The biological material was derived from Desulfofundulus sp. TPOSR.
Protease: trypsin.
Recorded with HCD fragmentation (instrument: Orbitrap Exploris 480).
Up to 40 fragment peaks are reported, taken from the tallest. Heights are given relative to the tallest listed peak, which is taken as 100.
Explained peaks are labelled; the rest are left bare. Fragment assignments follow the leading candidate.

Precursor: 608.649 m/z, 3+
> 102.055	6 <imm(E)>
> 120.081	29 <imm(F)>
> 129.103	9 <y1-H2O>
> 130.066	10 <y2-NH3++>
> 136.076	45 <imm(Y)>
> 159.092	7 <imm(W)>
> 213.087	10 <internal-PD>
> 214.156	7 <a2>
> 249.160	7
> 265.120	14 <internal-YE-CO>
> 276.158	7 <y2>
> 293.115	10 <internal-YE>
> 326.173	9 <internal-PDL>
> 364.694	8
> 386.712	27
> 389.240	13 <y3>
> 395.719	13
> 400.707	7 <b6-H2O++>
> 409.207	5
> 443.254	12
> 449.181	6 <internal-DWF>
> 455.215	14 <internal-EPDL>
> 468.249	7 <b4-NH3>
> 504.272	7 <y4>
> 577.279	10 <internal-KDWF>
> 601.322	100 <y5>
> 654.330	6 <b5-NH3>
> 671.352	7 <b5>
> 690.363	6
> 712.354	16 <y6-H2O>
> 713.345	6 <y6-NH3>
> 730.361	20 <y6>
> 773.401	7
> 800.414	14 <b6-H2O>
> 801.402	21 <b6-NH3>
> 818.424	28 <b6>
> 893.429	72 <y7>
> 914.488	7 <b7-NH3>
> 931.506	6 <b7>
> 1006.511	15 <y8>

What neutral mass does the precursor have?
Taking the proton mass 1.00728 off the m/z and then multiplying by 3 gives 1822.925 Da.

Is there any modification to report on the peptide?
The answer is no.

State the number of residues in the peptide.
14 amino acid residues.

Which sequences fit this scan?
QIKDWFIYEPDLEK, 0.99